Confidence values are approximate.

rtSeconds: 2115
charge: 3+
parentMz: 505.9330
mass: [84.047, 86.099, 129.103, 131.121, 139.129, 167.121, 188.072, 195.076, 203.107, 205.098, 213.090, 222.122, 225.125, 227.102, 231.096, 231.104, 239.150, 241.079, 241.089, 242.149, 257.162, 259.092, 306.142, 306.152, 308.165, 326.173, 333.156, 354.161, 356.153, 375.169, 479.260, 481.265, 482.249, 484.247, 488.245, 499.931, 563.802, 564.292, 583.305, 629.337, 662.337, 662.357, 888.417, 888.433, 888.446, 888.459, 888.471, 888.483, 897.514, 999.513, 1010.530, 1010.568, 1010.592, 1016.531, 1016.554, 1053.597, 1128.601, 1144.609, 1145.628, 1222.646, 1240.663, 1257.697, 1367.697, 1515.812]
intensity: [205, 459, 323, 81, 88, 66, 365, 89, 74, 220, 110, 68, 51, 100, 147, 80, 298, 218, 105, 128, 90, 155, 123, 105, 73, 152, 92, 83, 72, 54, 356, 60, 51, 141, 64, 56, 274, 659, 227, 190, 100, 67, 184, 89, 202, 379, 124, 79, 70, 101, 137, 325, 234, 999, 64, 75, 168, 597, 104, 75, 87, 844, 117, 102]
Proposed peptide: EEIQKPEEKVTW (99%)
Mods: none
Molecular formula: C68H106N16O23
Precursor error: +10.2 ppm
Backbone bonds with an ion: 7 of 11
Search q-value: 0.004
Source protein: Splicing factor 3A subunit 1 (SF3A1, Q15459)
Protein's organism: Homo sapiens
Precursor neutral mass: 1514.777 Da
Order taken from the database: P6-E7, E8-V10
Annotation: 1016.531 [y8]; 1257.697 [y10]; 564.292 [y9-NH3²⁺]; 1144.609 [y9]; 86.099 [immonium L/I]; 563.802 [y9-H2O²⁺]; 583.305 [int. PEEKV]; 205.098 [y1]; 241.079 [b2-H2O]; 888.446 [y7]; 629.337 [y10²⁺]; 259.092 [b2]; 231.096 [a2]; 242.149 [int. IQ]; 306.142 [y2]; 306.152 [b5-NH3²⁺]; 999.513 [y8-NH3]; 227.102 [int. PE]; 257.162 [int. QK]; 1240.663 [y10-NH3]; 354.161 [b3-H2O]; 662.357 [y5]; 499.931 [p-H2O³⁺]

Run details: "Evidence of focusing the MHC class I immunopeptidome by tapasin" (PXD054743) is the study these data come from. Taxon: Homo sapiens. Sample details: strain: LCL 721.220; material: B-lymphoblast cell line; genotype: HLA-B*44:02 with tapasin; extract: MHC class I immunoaffinity purified peptides, acid eluted; fraction: 5. The peptides under study were measured in the absence of a protease digestion step. Measured on TripleTOF 5600.